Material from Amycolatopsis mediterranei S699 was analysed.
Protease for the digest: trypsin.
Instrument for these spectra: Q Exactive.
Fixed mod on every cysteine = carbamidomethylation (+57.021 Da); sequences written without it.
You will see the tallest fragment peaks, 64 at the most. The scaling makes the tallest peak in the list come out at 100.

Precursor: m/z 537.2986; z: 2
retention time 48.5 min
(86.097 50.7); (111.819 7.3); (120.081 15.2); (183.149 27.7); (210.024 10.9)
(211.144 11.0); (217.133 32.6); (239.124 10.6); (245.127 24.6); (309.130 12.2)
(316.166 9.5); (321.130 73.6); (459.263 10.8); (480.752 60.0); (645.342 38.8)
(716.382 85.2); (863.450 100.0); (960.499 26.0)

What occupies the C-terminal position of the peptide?
R = arginine.

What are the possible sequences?
LPFAWNGLR
Reliability: very strong

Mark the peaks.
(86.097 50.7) Imm-L/I; (111.819 7.3) ?; (120.081 15.2) Imm-F; (183.149 27.7) a(2); (210.024 10.9) ?
(211.144 11.0) b(2); (217.133 32.6) internal PF-CO; (239.124 10.6) ?; (245.127 24.6) internal PF; (309.130 12.2) ?
(316.166 9.5) internal PFA; (321.130 73.6) ?; (459.263 10.8) y(4); (480.752 60.0) y(8)++; (645.342 38.8) y(5)
(716.382 85.2) y(6); (863.450 100.0) y(7); (960.499 26.0) y(8)

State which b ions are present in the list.
b2.

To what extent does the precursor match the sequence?
Calculation gives m/z 537.2982, hence an error of +0.8 ppm.

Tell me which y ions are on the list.
y4, y5, y6, y7 and y8.

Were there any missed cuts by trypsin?
No missed cleavages.